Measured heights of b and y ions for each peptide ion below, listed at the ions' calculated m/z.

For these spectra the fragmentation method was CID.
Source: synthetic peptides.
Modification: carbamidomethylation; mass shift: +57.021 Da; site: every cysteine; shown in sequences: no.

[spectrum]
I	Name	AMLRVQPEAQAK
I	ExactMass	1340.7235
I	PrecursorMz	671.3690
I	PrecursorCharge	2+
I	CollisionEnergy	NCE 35
             Mass RelativeIntensity             label
          203.085             0.015                b2
          218.150             0.104                y2
          316.169             0.018                b3
          322.174             0.028             y6 2+
          346.208             0.050                y3
          350.202             0.005             b6 2+
          386.203             0.047             y7 2+
          417.246             0.268                y4
          435.738             0.024             y8 2+
          463.250             0.107             b8 2+
          472.270             0.190                b4
          498.768             0.219             b9 2+
          546.288             0.037                y5
          562.798             0.140            b10 2+
          570.330             0.130            y10 2+
          571.338             0.434                b5
          598.316             0.218            b11 2+
          643.341             1.000                y6
          699.397             0.865                b6
          771.400             0.085                y7
          796.450             0.030                b7
          870.468             0.092                y8
          925.492             0.457                b8
          996.530             0.271                b9
         1026.569             0.010                y9
         1124.588             0.377               b10
         1139.653             0.015               y10
         1195.625             0.265               b11
         1270.694             0.003               y11

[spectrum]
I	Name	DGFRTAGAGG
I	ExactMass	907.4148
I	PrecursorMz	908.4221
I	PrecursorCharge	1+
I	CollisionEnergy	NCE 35
             Mass RelativeIntensity             label
          261.119             0.001                y4
          320.124             0.001                b3
          332.156             0.001                y5
          433.204             0.004                y6
          476.225             0.017                b4
          577.273             0.006                b5
          589.305             0.005                y7
          648.310             0.005                b6
          705.331             0.005                b7
          736.374             0.015                y8
          776.369             0.011                b8
          793.395             1.000                y9
          833.390             0.013                b9

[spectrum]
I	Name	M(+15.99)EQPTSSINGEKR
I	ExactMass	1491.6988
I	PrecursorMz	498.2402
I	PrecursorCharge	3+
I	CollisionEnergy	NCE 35
             Mass RelativeIntensity             label
          152.111             0.002             y2 2+
          175.119             0.025                y1
          245.143             0.006             y4 2+
          277.085             0.109                b2
          302.164             0.024             y5 2+
          303.214             0.080                y2
          358.706             0.023             y6 2+
          402.222             0.046             y7 2+
          405.144             0.220                b3
          432.257             0.010                y3
          445.738             0.057             y8 2+
          489.278             0.167                y4
          502.197             0.002                b4
          544.788             1.000            y10 2+
          603.244             0.097                b5
          603.321             0.097                y5
          608.818             0.376            y11 2+
          659.801             0.038            b12 2+
          673.339             0.107            y12 2+
          690.276             0.011                b6
          716.405             0.006                y6
          777.308             0.013                b7
          803.437             0.007                y7
          890.392             0.015                b8
          890.469             0.015                y8
          991.517             0.002                y9
         1004.435             0.001                b9
         1088.569             0.001               y10
         1190.499             0.005               b11
         1216.628             0.003               y11

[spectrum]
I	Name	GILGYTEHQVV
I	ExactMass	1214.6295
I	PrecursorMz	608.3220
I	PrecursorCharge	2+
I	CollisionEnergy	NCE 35
             Mass RelativeIntensity             label
          171.113             0.001                b2
          217.155             0.007                y2
          284.197             0.033                b3
          306.161             0.001             y5 2+
          341.218             0.017                b4
          345.213             0.004                y3
          356.685             0.001             y6 2+
          438.217             0.002             y7 2+
          482.272             0.020                y4
          500.248             0.080             b9 2+
          504.282             0.050                b5
          523.269             0.211             y9 2+
          549.783             1.000            b10 2+
          579.811             0.011            y10 2+
          611.315             0.001                y5
          712.362             0.076                y6
          734.372             0.014                b7
          871.431             0.013                b8
          875.426             0.037                y7
          932.447             0.112                y8
          999.489             0.078                b9
         1045.531             0.027                y9
         1098.558             0.048               b10

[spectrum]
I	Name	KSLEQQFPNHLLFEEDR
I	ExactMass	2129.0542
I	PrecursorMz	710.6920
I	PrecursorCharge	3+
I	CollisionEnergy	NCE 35
             Mass RelativeIntensity             label
          274.619             0.015             y4 2+
          290.146             0.093                y2
          329.218             0.038                b3
          348.153             0.018             y5 2+
          419.188             0.112                y3
          458.261             0.080                b4
          461.237             0.041             y7 2+
          529.767             0.118             y8 2+
          536.775             0.019             b9 2+
          548.231             0.141                y4
          586.320             0.082                b5
          586.788             0.082             y9 2+
          605.304             0.582            b10 2+
          635.315             0.267            y10 2+
          661.846             0.656            b11 2+
          695.299             0.927                y5
          714.378             0.013                b6
          718.388             0.061            b12 2+
          791.922             0.174            b13 2+
          808.384             0.838                y6
          856.444             0.187            b14 2+
          861.446             0.161                b7
          901.429             0.188            y14 2+
          920.965             0.144            b15 2+
          921.468             0.546                y7
          957.971             0.108            y15 2+
          958.499             0.213                b8
         1001.487             1.000            y16 2+
         1058.526             0.030                y8
         1072.542             0.092                b9
         1172.569             0.036                y9
         1209.601             0.017               b10
         1269.622             0.106               y10
         1322.685             0.005               b11
         1416.691             0.007               y11
         1435.769             0.003               b12

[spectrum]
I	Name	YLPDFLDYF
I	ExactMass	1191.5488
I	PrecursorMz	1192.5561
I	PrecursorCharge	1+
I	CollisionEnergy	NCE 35
             Mass RelativeIntensity             label
          374.207             0.001                b3
          444.177             0.002                y3
          489.234             0.007                b4
          557.261             0.009                y4
          636.303             0.068                b5
          704.329             0.042                y5
          749.387             0.155                b6
          819.356             0.015                y6
          864.414             0.165                b7
          916.409             1.000                y7
         1027.477             0.627                b8
         1029.493             0.014                y8

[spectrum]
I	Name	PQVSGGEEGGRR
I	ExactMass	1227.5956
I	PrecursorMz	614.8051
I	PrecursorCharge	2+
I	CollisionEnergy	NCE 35
             Mass RelativeIntensity             label
          175.119             0.102                y1
          226.119             0.507                b2
          325.187             0.155                b3
          380.688             0.022             y7 2+
          388.242             0.041                y3
          409.199             0.079             y8 2+
          445.263             0.500                y4
          452.715             0.294             y9 2+
          469.241             0.164                b5
          502.249             0.493            y10 2+
          526.262             0.068                b6
          566.279             1.000            y11 2+
          574.306             0.654                y5
          655.305             0.171                b7
          703.348             0.093                y6
          760.370             0.575                y7
          784.347             0.525                b8
          841.369             0.038                b9
          898.390             0.029               b10
          904.423             0.216                y9
         1003.492             0.221               y10
         1054.491             0.367               b11

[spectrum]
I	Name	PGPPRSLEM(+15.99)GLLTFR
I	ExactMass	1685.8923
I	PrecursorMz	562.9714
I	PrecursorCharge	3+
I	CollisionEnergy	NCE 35
             Mass RelativeIntensity             label
          155.081             0.001                b2
          175.119             0.018                y1
          212.121             0.002             y3 2+
          252.134             0.020                b3
          253.148             0.011             b5 2+
          296.664             0.003             b6 2+
          322.187             0.063                y2
          325.205             0.015             y5 2+
          349.187             0.018                b4
          353.206             0.024             b7 2+
          353.716             0.024             y6 2+
          417.727             0.076             b8 2+
          423.235             0.274                y3
          427.234             0.069             y7 2+
          491.245             0.156             b9 2+
          491.755             0.092             y8 2+
          505.288             0.024                b5
          519.755             0.179            b10 2+
          536.319             0.644                y4
          548.297             0.062             y9 2+
          576.298             0.145            b11 2+
          592.320             0.023                b6
          632.840             0.059            b12 2+
          649.403             0.102                y5
          669.864             0.054            y11 2+
          683.363             0.027            b13 2+
          705.404             0.066                b7
          706.425             0.308                y6
          718.390             0.410            y12 2+
          766.916             0.901            y13 2+
          795.427             1.000            y14 2+
          834.447             0.127                b8
          853.460             0.063                y7
          981.482             0.007                b9
          982.503             0.024                y8
         1038.504             0.036               b10
         1095.587             0.002                y9
         1151.588             0.016               b11
         1182.619             0.008               y10
         1365.719             0.001               b13

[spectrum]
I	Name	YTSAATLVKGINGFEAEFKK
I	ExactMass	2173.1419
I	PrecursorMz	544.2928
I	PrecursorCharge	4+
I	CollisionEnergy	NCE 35
             Mass RelativeIntensity             label
          184.444             0.002             y4 3+
          208.123             0.001             y5 3+
          251.138             0.001             y6 3+
          265.118             0.172                b2
          275.208             0.002                y2
          276.163             0.010             y4 2+
          300.160             0.005             y7 3+
          311.682             0.013             y5 2+
          319.168             0.001             y8 3+
          352.150             0.003                b3
          357.182             0.004             y9 3+
          376.203             0.020             y6 2+
          422.276             0.019                y3
          423.187             0.020                b4
          449.737             0.014             y7 2+
          456.582             0.032            y12 3+
          468.263             0.008             b9 2+
          478.248             0.043             y8 2+
          489.605             0.024            y13 3+
          496.774             0.017            b10 2+
          527.300             0.067            y14 3+
          535.269             1.000             y9 2+
          551.319             0.007                y4
          553.316             0.007            b11 2+
          560.982             0.046            y15 3+
          584.661             0.131            y16 3+
          591.811             0.009            y10 2+
          595.272             0.012                b6
          608.340             0.186            y17 3+
          610.338             0.003            b12 2+
          620.322             0.066            y11 2+
          622.356             0.045                y5
          671.033             0.457            y19 3+
          676.686             0.033            b19 3+
          684.370             0.072            y12 2+
          708.356             0.017                b7
          712.383             0.005            b14 2+
          733.904             0.080            y13 2+
          751.398             0.066                y6
          776.904             0.014            b15 2+
          790.446             0.057            y14 2+
          807.425             0.006                b8
          812.422             0.008            b16 2+
          840.970             0.073            y15 2+
          876.488             0.082            y16 2+
          876.944             0.082            b17 2+
          898.467             0.005                y7
          912.007             0.020            y17 2+
          935.520             0.001                b9
          950.478             0.004            b18 2+
          955.488             0.008                y8
          955.523             0.008            y18 2+
          992.541             0.001               b10
         1014.525             0.001            b19 2+
         1069.531             0.003                y9
         1105.625             0.001               b11
         1239.637             0.001               y11
         1276.690             0.001               b13
         1423.758             0.001               b14

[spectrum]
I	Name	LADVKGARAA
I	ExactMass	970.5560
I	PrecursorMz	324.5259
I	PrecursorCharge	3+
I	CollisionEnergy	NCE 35
             Mass RelativeIntensity             label
          159.100             0.001             y3 2+
          161.092             0.001                y2
          185.128             0.146                b2
          223.130             0.028             y5 2+
          264.163             0.030             b5 2+
          287.177             0.055             y6 2+
          292.674             0.002             b6 2+
          300.155             0.341                b3
          317.193             0.006                y3
          328.192             0.002             b7 2+
          336.711             0.890             y7 2+
          388.230             0.005                y4
          394.225             0.773             y8 2+
          399.224             0.012                b4
          406.243             0.001             b8 2+
          429.743             1.000             y9 2+
          441.761             0.001             b9 2+
          445.252             0.184                y5
          527.319             0.005                b5
          573.347             0.006                y6
          584.340             0.001                b6
          672.415             0.001                y7

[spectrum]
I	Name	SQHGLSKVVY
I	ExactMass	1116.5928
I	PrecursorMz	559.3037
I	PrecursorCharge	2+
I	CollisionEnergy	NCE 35
             Mass RelativeIntensity             label
          182.081             0.034                y1
          216.098             0.024                b2
          262.135             0.001             b5 2+
          281.150             0.083                y2
          353.157             0.044                b3
          369.698             0.033             b7 2+
          380.218             0.006                y3
          410.178             0.095                b4
          419.233             0.207             b8 2+
          451.758             0.510             y8 2+
          468.767             1.000             b9 2+
          508.313             0.015                y4
          515.788             0.002             y9 2+
          523.262             0.068                b5
          595.345             0.038                y5
          610.294             0.034                b6
          708.429             0.018                y6
          738.389             0.070                b7
          765.451             0.111                y7
          837.458             0.125                b8
          902.509             0.078                y8
          936.526             0.073                b9
         1030.568             0.001                y9

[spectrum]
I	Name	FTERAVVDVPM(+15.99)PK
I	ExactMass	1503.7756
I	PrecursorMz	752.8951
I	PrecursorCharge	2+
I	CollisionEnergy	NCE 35
             Mass RelativeIntensity             label
          244.166             0.077                y2
          249.123             0.002                b2
          351.678             0.002             y6 2+
          378.166             0.003                b3
          391.201             0.028                y3
          401.212             0.003             y7 2+
          402.224             0.006             b7 2+
          486.265             0.006             y9 2+
          488.254             0.121                y4
          509.272             0.015             b9 2+
          534.267             0.018                b4
          564.316             0.031            y10 2+
          587.322             0.562                y5
          605.304             0.017                b5
          628.837             0.021            y11 2+
          631.316             0.014            b11 2+
          679.361             0.015            y12 2+
          702.349             0.036                y6
          704.373             0.025                b6
          801.417             0.022                y7
          803.441             0.047                b7
          900.486             0.024                y8
          918.468             1.000                b8
          971.523             0.018                y9
         1017.536             0.299                b9
         1114.589             0.013               b10
         1127.624             0.003               y10
         1256.667             0.004               y11
         1261.625             0.164               b11
         1357.714             0.012               y12
         1358.677             0.015               b12

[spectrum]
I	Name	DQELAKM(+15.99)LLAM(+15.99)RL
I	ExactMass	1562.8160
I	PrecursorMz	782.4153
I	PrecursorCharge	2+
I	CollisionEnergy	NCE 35
             Mass RelativeIntensity             label
          244.093             0.043                b2
          288.203             0.041                y2
          343.179             0.009             b6 2+
          373.135             0.173                b3
          435.238             0.068                y3
          440.243             0.009             y7 2+
          473.239             0.007             b8 2+
          486.219             0.125                b4
          504.291             0.025             y8 2+
          506.276             0.281                y4
          557.257             0.167                b5
          565.300             0.035            b10 2+
          596.351             0.178            y10 2+
          619.360             0.207                y5
          660.873             0.225            y11 2+
          685.352             0.121                b6
          716.868             0.576            b12 2+
          724.902             1.000            y12 2+
          732.444             0.206                y6
          832.387             0.054                b7
          879.479             0.346                y7
          945.471             0.081                b8
         1007.574             0.263                y8
         1058.555             0.135                b9
         1078.611             0.248                y9
         1129.592             0.066               b10
         1191.695             0.073               y10
         1276.628             0.020               b11
         1320.738             0.032               y11
         1448.796             0.002               y12